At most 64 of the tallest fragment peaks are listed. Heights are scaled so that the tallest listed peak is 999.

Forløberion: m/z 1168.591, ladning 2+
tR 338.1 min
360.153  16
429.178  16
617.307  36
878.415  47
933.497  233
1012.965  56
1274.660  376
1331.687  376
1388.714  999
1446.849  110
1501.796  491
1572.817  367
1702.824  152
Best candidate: EFTSVAEALGGPLMPVVAMNFR [90%]
Molecular formula: C105H166N26O30S2
Bond coverage: 6 of 21
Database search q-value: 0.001
Measured neutral mass: 2335.167 Da
What each peak is: 360.153 [b3-H2O+]; 933.497 [y8+]; 1274.660 [y11+]; 1331.687 [y12+]; 1388.714 [y13+]; 1501.796 [y14+]; 1572.817 [y15+]

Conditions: Organisms in this study: Homo sapiens and Toxoplasma gondii RH. Experimental condition: strain: RH AP2XII-1 mAID / AP2XI-2 mAID; material: infected human foreskin fibroblast cells; genotype: AP2XII-1 and AP2XI-2 conditional double knockdown (auxin-inducible degron); treatment: indole-3-acetic acid (AP2 depletion); time: 48 h; medium: DMEM with 10% fetal bovine serum. For digestion, trypsin was used. These spectra were measured on Q Exactive HF.